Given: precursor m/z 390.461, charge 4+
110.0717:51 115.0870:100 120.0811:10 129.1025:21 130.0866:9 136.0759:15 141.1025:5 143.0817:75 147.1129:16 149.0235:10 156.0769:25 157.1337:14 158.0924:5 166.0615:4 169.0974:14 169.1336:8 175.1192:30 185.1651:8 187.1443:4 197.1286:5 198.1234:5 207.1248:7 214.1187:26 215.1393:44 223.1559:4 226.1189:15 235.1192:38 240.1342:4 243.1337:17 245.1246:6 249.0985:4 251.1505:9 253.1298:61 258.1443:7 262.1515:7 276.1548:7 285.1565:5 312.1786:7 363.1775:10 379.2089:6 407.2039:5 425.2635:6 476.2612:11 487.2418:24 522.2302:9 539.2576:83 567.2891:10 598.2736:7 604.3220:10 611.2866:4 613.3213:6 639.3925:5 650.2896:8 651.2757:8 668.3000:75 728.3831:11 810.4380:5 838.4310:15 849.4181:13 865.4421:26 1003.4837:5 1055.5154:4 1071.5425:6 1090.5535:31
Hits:
- AAAAALPQHLQPHPH | 0.99
Calculated monoisotopic mass: 1557.8164 Da | Share of listed intensity explained: 47% | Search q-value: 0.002 | Neutral mass: 1557.815 Da | Residues the ladder does not order: A5-L6, P7-Q8, L10-Q11, P12-H13
What each peak is: H immonium 110.0717; a(2) 115.0870; b(2) 143.0817; y(1) 156.0769; b(3) 214.1187; y(2)-H2O 235.1192; y(2) 253.1298; b(4) 285.1565; internal-PQH 363.1775; internal-QHL 379.2089; internal-LPQH 476.2612; y(4) 487.2418; y(5)-NH3 598.2736; internal-PQHLQ 604.3220; y(6) 728.3831; y(7) 865.4421; y(9) 1090.5535

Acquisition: Species in the dataset: Spodoptera frugiperda and Trichoplusia ni. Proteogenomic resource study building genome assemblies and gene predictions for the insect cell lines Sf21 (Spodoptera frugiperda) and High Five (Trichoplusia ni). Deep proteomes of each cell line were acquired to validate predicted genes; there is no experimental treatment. The digesting enzyme was trypsin. Charge deconvolution was applied to those fragments whose charge was readable.